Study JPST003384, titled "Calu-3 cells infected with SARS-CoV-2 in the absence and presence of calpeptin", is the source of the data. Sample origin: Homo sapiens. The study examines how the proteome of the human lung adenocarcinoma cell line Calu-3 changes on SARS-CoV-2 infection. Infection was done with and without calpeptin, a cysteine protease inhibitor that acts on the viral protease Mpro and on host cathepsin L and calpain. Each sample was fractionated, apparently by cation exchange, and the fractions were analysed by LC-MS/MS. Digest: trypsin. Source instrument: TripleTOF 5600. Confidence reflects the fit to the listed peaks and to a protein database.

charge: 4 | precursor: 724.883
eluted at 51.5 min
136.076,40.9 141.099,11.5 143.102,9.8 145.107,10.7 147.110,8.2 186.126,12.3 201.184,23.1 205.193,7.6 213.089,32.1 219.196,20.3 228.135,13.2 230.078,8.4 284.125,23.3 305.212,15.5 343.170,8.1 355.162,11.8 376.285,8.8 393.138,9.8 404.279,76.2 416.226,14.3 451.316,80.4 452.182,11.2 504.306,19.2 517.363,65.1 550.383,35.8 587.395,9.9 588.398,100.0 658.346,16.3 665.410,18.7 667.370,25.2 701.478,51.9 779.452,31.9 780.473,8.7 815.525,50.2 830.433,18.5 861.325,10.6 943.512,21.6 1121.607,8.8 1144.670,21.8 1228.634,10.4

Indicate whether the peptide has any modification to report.
Yes, the peptide bears an iTRAQ 8-plex tag on the N-terminus and an iTRAQ 8-plex tag on K21.

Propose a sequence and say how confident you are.
[iTRAQ8plex]-VIAINVDDPDAANYNDINDVK[iTRAQ8plex]
Reliability: 99%
Not ruled out: none

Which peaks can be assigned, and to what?
- immonium Y, 136.076
- internal IN, 228.135
- internal ND, 230.078
- internal PDA, 284.125
- tag ion, 305.212
- internal PDAA, 355.162
- a(1), 376.285
- internal YND, 393.138
- b(1), 404.279
- y(1), 451.316
- b(2), 517.363
- y(2), 550.383
- b(3), 588.398
- y(3), 665.410
- b(4), 701.478
- y(4), 779.452
- b(5), 815.525
- y(7), 1121.607

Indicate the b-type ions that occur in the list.
b1, b2, b3, b4 and b5.

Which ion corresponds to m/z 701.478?
Assignment for m/z 701.478: b(4), i.e. the first 4 residues (VIAI), charge 1+.

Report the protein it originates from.
Inorganic pyrophosphatase (PPA1, Q15181), residues 156 to 176.

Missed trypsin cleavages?
The peptide contains none.